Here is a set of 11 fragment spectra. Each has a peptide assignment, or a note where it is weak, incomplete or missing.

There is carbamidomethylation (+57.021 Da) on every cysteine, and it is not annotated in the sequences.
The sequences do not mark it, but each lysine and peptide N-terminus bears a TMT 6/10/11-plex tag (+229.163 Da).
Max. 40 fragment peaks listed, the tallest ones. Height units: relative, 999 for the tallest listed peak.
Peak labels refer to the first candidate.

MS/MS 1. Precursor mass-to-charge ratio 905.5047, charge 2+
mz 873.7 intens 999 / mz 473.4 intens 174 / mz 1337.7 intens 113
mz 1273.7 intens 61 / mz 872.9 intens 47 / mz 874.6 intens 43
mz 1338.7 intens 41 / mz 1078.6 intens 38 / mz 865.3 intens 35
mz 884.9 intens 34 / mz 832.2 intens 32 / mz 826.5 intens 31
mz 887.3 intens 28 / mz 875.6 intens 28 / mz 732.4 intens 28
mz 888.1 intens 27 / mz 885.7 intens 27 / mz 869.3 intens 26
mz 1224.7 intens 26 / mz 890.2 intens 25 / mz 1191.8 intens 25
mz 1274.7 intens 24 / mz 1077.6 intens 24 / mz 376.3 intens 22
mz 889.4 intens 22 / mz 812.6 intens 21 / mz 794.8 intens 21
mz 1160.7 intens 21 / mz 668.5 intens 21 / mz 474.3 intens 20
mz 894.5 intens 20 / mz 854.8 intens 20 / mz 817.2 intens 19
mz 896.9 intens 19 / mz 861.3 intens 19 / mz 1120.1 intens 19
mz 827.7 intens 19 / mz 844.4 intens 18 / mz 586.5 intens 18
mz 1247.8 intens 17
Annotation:
y1 376.3
y2 473.4
y3 586.5
y7 1078.6
y8 1191.8
b4 732.4
b7 1077.6
b8 1224.7
b9 1337.7
y2 M+1 474.3
b9 M+1 1338.7
Ranking: {"M(+15.99)ELLGCQFIPK": 0.99}
Molecular formula: C76[13C]8H138N16[15N]2O21S2 | Protein match: Discoidin, CUB and LCCL domain-containing protein 2 (DCBLD2, Q96PD2) | Neutral mass: 1808.995 Da | Residues whose order the peaks leave open: M1-L3, G5-Q7

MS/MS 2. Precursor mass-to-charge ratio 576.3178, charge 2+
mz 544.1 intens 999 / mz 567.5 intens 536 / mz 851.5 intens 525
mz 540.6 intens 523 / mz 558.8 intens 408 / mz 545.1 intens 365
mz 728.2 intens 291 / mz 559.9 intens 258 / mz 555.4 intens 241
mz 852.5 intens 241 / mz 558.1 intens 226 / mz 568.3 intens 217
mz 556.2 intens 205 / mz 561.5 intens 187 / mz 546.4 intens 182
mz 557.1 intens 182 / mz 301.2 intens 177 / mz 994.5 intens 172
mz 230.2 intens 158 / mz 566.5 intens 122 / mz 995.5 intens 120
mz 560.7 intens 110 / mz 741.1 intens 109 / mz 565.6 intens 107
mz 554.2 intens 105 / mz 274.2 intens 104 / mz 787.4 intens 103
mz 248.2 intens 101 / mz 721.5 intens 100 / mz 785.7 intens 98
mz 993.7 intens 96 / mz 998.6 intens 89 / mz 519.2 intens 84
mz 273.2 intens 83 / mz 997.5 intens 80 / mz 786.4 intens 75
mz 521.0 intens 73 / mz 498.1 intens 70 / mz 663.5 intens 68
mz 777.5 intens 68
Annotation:
y6 851.5
b1 301.2
b4 721.5
b3-H2O 566.5
a1 273.2
prec-H2O 2+ 567.5
y6 M+1 852.5
Ranking: {"APWHQQR": 0.85}
Molecular formula: C49[13C]4H79N16[15N]O12 | Protein match: Actin remodeling regulator NHS (NHS, Q6T4R5) | Neutral mass: 1150.621 Da | Residues whose order the peaks leave open: P2-H4, Q5-R7

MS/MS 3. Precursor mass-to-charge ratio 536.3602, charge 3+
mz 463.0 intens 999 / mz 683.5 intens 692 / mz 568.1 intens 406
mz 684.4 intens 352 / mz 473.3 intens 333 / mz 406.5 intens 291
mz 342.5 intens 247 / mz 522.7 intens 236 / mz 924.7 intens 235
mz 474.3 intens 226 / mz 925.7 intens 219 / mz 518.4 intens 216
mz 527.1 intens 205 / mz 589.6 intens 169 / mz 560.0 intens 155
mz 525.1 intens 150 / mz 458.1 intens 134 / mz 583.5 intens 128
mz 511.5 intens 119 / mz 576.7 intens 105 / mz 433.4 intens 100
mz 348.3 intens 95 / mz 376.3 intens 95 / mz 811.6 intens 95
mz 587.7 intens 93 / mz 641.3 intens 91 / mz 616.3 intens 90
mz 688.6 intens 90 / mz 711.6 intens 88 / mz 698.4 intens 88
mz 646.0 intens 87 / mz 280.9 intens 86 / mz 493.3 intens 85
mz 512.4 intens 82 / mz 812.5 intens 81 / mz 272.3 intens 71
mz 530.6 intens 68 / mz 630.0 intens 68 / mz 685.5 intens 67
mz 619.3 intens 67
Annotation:
y1 376.3
y2 473.3
y4 683.5
y4 2+ 342.5
b4 698.4
b5 811.6
b5 2+ 406.5
b6 924.7
b6 2+ 463.0
b7 2+ 511.5
b8 2+ 568.1
b9 2+ 616.3
prec-H2O 3+ 530.6
y4 M+1 684.4
Ranking: {"NLLQLLPIPK": 0.99}
Molecular formula: C71[13C]8H137N15[15N]2O17 | Protein match: Ligand-dependent nuclear receptor-interacting factor 1 (LRIF1, Q5T3J3) | Neutral mass: 1606.059 Da | Residues whose order the peaks leave open: N1-Q4

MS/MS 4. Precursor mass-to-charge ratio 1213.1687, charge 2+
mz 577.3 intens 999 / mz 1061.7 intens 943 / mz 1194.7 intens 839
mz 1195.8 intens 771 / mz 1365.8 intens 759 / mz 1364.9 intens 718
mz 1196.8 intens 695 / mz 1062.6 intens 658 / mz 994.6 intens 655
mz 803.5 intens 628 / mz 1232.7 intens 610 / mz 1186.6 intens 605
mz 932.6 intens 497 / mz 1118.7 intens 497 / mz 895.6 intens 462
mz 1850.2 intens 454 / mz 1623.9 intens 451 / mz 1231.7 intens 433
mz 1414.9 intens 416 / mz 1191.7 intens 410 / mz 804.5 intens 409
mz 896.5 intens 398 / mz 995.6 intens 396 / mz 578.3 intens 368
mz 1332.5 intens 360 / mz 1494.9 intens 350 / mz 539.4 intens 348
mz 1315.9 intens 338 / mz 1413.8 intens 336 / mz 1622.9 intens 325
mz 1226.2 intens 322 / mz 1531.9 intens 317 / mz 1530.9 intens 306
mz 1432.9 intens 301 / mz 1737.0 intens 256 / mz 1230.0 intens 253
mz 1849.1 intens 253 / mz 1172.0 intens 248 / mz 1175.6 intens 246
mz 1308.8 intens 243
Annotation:
y2 539.4
y5 895.6
y6 994.6
y8 1194.7
y10 1364.9
y12 1622.9
y14 1849.1
b3 577.3
b5 803.5
b6 932.6
b7 1061.7
b8 1118.7
b9 1231.7
b12 1530.9
b11-H2O 1413.8
b3 M+1 578.3
b5 M+1 804.5
y6 M+1 995.6
b7 M+1 1062.6
y8 M+1 1195.8
y10 M+1 1365.8
b12 M+1 1531.9
Ranking: {"MTDLLEEGITVVENIYK": 0.99}
Molecular formula: C103[13C]8H183N21[15N]2O34S | Protein match: Syntaxin-binding protein 3 (STXBP3, O00186) | Neutral mass: 2424.323 Da | Residues whose order the peaks leave open: M1-D3, T10-V11, E13-I15, Y16-K17

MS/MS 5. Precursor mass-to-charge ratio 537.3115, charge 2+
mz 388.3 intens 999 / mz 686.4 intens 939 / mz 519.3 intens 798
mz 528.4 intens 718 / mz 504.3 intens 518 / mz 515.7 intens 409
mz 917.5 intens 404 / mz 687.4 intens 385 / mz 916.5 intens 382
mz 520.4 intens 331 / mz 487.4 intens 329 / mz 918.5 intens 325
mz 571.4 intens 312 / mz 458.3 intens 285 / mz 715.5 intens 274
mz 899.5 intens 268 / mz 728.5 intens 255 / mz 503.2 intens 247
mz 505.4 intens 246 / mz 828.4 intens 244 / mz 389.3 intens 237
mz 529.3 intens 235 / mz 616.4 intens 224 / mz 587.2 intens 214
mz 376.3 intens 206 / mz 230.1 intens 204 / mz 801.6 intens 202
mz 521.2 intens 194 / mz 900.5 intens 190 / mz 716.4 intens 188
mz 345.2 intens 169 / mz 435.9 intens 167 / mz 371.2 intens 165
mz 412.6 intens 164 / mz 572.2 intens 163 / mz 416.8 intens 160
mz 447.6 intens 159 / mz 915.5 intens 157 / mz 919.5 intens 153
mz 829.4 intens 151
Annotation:
y4 458.3
y5 587.2
b2 487.4
b3 616.4
b4 715.5
b5 828.4
b6 899.5
prec-H2O 2+ 528.4
b5 M+1 829.4
b6 M+1 900.5
Ranking: {"QEEVLAR": 0.80, "AGEEVLAR": 0.05}
The fragments do not clearly separate these candidates.
Neutral mass: 1072.608 Da

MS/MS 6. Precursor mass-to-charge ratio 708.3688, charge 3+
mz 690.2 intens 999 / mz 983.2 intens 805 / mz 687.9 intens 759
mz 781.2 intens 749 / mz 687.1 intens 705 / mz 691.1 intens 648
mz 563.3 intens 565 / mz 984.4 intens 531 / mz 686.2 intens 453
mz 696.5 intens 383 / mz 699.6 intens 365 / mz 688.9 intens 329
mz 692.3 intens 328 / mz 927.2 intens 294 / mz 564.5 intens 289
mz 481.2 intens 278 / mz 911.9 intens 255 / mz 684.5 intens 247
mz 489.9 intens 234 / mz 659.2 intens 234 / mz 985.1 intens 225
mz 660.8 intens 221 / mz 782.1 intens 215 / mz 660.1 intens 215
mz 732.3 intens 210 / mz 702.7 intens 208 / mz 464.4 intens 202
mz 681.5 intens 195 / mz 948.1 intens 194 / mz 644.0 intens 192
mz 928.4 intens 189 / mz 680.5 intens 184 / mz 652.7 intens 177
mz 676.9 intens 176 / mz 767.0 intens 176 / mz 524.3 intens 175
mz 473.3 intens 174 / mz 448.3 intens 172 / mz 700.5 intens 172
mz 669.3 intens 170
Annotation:
y5 563.3
y17 2+ 911.9
y4-H2O 448.3
b5-H2O 732.3
b13 2+ or y15 2+ 781.2
Ranking: {"ANFSTNNSNPGARPPPPR": 0.60}
Neutral mass: 2122.085 Da

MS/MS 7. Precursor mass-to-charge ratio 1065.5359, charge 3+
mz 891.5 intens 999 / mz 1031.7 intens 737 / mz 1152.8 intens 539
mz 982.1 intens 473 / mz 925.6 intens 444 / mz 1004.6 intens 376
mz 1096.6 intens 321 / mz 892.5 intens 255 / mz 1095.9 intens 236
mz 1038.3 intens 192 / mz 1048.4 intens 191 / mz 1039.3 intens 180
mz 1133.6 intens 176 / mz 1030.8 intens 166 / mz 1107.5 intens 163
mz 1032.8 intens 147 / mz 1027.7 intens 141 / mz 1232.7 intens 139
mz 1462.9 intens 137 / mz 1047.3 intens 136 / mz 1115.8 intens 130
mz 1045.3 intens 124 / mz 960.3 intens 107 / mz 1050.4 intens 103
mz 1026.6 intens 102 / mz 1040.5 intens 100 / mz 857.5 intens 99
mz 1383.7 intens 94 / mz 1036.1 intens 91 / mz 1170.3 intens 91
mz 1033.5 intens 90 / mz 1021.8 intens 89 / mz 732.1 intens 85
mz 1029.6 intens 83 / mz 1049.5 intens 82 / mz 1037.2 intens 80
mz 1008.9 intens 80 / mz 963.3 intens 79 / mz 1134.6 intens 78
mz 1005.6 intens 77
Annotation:
y7 891.5
y8 1004.6
y9 1133.6
y10 1232.7
b6 857.5
b8 1107.5
b11 1462.9
b11 2+ 732.1
b14 2+ 925.6
b15 2+ 982.1
b16 2+ 1031.7
b18 2+ 1152.8
y7 M+1 892.5
y8 M+1 1005.6
y9 M+1 1134.6
Ranking: {"GVENDLSYQNIEEEIVELPDLDYLR": 0.90}
Molecular formula: C138[13C]4H221N32[15N]O50 | Protein match: E3 SUMO-protein ligase ZNF451 (ZNF451, Q9Y4E5) | Neutral mass: 3193.586 Da | Residues whose order the peaks leave open: G1-L6, S7-Y8, Q9-I11, P19-R25

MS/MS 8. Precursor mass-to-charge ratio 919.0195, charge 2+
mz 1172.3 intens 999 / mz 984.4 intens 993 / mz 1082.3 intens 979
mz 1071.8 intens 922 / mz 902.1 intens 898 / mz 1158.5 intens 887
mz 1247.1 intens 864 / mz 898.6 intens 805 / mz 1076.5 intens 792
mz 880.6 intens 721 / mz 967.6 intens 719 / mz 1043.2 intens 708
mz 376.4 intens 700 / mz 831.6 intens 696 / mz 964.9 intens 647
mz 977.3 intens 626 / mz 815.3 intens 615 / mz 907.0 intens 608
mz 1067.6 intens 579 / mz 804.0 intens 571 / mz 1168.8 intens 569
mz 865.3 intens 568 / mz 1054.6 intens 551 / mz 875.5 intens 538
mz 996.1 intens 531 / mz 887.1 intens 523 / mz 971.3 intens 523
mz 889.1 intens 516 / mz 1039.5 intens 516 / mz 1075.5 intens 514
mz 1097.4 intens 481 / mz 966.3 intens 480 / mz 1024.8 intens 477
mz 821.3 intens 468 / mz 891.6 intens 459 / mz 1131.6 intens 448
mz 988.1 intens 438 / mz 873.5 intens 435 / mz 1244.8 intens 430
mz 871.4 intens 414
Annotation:
y1 376.4
y6 984.4
y7 1131.6
y8 1244.8
b6 967.6
Ranking: {"IYSLFNLYMSK": 0.90}
Molecular formula: C82[13C]8H139N15[15N]2O21S | Protein match: Ras GTPase-activating protein 3 (RASA3, Q14644) | Neutral mass: 1836.024 Da | Residues whose order the peaks leave open: I1-S3, L7-S10

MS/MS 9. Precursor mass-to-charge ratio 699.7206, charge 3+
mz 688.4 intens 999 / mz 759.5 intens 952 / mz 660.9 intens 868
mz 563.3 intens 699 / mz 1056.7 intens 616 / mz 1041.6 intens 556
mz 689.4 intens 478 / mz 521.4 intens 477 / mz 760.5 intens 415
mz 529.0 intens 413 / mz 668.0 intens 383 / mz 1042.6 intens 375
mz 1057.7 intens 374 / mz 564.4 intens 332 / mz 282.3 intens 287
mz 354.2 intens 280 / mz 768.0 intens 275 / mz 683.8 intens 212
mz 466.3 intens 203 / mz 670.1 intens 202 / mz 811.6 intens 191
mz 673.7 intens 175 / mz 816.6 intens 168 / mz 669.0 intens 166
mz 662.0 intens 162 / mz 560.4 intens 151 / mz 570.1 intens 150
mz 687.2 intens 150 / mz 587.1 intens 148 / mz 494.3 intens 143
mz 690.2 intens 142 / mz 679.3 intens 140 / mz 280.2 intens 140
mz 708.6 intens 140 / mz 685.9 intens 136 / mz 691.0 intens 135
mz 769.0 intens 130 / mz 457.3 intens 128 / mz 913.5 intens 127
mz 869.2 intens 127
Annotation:
y4 466.3
y5 563.3
y5 2+ 282.3
y7 759.5
y10 1056.7
y10 2+ 529.0
b4 560.4
b5 688.4
b7 913.5
b7 2+ 457.3
b8 1041.6
b8 2+ 521.4
b9 2+ 570.1
b11 2+ 670.1
b13 2+ 768.0
b14 2+ 816.6
b11-H2O 2+ 660.9
y5 M+1 564.4
b5 M+1 689.4
y7 M+1 760.5
b8 M+1 1042.6
y10 M+1 1057.7
Ranking: {"AGAMQPQQPSLPVPPPPR": 0.90}
Molecular formula: C91[13C]4H154N25[15N]O25S | Protein match: Granule associated Rac and RHOG effector protein 1 (GARRE1, O15063) | Neutral mass: 2096.140 Da | Residues whose order the peaks leave open: A1-M4, P6-Q7, S10-L11, P12-V13, P15-R18

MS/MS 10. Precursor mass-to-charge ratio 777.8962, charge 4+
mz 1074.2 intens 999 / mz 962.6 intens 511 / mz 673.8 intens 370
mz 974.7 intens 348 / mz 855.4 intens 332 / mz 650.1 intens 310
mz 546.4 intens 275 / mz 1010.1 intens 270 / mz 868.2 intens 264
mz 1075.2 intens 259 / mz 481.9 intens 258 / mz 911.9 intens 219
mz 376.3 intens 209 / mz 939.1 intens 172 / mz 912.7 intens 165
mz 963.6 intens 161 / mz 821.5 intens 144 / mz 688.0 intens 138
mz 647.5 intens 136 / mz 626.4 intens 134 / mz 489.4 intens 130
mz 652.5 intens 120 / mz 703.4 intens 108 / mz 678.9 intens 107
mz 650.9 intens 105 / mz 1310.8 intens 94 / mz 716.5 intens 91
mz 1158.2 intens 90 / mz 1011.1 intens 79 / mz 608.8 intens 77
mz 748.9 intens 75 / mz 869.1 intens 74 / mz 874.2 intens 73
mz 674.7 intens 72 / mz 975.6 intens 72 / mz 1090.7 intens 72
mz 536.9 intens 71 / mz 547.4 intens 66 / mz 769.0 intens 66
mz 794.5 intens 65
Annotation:
y1 376.3
y2 489.4
y3 546.4
y4 647.5
y5 794.5
y7 962.6
y7 2+ 481.9
y8 1090.7
y16 2+ 868.2
b10 2+ 608.8
b12 2+ 688.0
b13 2+ 716.5
b18 2+ 939.1
b19 2+ 974.7
b20 2+ 1010.1
b21 2+ 1074.2
b23 2+ 1158.2
b26 2+ 1310.8
b11 2+ or y11 2+ 652.5
y7 M+1 963.6
Ranking: {"VVHASGDASYSAGDSGDAAAQPAFTGIK": 0.90}
Molecular formula: C129[13C]8H212N34[15N]2O46 | Protein match: Band 4.1-like protein 3 (EPB41L3, Q9Y2J2) | Neutral mass: 3107.556 Da | Residues whose order the peaks leave open: V1-Y10, S11-A12, D14-A18, P22-A23

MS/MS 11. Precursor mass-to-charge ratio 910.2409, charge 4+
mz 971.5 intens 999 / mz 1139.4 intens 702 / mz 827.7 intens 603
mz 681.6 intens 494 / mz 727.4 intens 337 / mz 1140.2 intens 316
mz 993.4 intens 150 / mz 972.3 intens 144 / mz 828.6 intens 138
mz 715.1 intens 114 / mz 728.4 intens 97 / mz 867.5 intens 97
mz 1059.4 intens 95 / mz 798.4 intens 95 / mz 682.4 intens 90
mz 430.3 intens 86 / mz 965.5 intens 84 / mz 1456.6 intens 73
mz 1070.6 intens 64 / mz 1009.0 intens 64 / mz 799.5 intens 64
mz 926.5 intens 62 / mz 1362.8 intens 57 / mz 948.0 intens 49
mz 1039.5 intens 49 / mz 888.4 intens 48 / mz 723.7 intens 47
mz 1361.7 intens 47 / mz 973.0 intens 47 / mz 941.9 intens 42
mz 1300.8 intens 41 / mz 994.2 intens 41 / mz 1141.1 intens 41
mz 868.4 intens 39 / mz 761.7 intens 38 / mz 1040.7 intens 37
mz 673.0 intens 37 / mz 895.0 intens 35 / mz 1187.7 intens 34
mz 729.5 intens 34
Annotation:
y4 430.3
y7 727.4
y8 798.4
y9 926.5
y10 1039.5
y14 1361.7
y14 2+ 681.6
y20 2+ 993.4
b10 2+ 715.1
b12 2+ 827.7
b15 2+ 973.0
b17 2+ 1059.4
b18 2+ 1139.4
b19 2+ 1187.7
y7 M+1 728.4
y10 M+1 1040.7
Ranking: {"VGSEKPGTTLPQPPPATCPPGALQAPEAPASR": 0.90}
Molecular formula: C154[13C]8H263N41[15N]2O49S | Protein match: E3 ubiquitin-protein ligase ZNF598 (ZNF598, Q86UK7) | Neutral mass: 3636.934 Da | Residues whose order the peaks leave open: V1-L10, P11-Q12, A16-T17, P20-A22, P26-A28, P29-R32

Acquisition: The biological material was derived from Homo sapiens. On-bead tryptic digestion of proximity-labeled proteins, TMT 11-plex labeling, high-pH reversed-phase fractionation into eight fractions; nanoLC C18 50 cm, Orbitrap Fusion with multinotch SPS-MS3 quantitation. Proteins were digested with trypsin. Instrument: Orbitrap Fusion (fragmentation by CID). Low-resolution MS/MS; allow 0.5 m/z on fragment masses.